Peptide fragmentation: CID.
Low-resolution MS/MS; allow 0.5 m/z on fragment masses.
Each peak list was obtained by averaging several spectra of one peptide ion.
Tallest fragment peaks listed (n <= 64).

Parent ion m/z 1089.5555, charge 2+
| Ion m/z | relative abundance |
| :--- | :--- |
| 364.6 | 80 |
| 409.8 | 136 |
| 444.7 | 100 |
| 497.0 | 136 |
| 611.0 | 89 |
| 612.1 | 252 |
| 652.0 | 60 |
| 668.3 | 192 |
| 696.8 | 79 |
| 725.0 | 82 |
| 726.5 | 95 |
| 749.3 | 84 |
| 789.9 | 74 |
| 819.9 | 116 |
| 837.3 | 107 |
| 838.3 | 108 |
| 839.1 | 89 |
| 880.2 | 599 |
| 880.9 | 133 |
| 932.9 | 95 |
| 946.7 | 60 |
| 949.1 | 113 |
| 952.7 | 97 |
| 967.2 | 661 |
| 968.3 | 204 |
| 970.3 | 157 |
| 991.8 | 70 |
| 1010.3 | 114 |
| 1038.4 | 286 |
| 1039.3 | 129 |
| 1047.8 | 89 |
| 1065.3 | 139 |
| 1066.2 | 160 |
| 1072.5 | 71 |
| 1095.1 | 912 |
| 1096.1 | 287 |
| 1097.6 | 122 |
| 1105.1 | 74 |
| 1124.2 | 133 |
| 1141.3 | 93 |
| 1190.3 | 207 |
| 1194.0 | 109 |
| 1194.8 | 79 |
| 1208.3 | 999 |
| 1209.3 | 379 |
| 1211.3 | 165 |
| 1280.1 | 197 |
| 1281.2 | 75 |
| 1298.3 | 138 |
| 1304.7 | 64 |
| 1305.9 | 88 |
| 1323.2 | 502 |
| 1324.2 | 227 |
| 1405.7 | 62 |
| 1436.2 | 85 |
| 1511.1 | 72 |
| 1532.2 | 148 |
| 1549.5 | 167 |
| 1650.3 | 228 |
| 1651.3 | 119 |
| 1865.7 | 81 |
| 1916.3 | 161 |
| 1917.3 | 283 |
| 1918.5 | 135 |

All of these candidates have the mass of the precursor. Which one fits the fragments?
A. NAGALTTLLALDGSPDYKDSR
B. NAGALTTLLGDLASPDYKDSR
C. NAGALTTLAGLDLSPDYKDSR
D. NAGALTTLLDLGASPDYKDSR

Option: D; peptide: NAGALTTLLDLGASPDYKDSR. b and y ions matched to peaks: 13 for A, 13 for B, 11 for C and 15 for D.

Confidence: very high
Ion assignments: b5-NH3 (409.8), b7-H2O (611.0), b7-NH3 (612.1), y5 (668.3), b8-NH3 (725.0), b9-H2O (837.3), b9-NH3 (838.3), y7 (880.2), y17 2+ (932.9), y8-H2O (949.1), y8 (967.2), y8 M+1 (968.3), b10 (970.3), y9 (1038.4), y9 M+1 (1039.3), b11-H2O (1065.3), b11-NH3 (1066.2), y10 (1095.1), y10 M+1 (1096.1), y11-H2O (1190.3), y11 (1208.3), y11 M+1 (1209.3), b13 (1211.3), b14 (1298.3), y12 (1323.2), y12 M+1 (1324.2), y14 (1549.5)